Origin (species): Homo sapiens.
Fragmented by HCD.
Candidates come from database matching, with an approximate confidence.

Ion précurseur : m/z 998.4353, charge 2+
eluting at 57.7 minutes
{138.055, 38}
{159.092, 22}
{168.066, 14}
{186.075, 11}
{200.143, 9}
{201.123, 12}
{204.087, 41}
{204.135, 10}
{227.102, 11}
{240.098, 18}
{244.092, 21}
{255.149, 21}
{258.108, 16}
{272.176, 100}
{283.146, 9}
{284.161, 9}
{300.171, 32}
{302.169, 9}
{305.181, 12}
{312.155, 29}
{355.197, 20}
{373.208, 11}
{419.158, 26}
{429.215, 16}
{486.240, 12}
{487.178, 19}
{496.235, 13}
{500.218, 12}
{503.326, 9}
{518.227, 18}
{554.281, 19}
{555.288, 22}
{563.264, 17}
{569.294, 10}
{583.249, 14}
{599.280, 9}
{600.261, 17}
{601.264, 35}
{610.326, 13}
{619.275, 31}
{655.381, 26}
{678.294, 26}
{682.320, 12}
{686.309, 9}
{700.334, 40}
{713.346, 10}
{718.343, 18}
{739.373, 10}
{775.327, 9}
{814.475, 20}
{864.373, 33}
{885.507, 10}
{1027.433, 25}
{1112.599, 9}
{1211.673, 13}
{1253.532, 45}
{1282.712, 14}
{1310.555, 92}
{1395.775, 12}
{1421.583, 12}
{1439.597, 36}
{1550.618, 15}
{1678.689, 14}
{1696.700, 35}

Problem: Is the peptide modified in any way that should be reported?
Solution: No modification to report.

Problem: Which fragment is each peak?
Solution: 204.135 (y2), 305.181 (y3), 563.264 (y5), 678.294 (y6), 864.373 (y7), 1027.433 (y8), 1253.532 (y10), 1310.555 (y11), 1439.597 (y12), 1696.700 (y14), 300.171 (b2), 429.215 (b3), 686.309 (b5), 1421.583 (y12-H2O), 1550.618 (y13-NH3), 775.327 (y13-H2O(2+)), 1678.689 (y14-H2O), 272.176 (a2), 227.102 (internal-PE), 240.098 (internal-EQ-H2O), 258.108 (internal-EQ), 159.092 (W immonium)

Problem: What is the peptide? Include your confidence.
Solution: {"WIEQEGPEYWDEETGK": "99%"}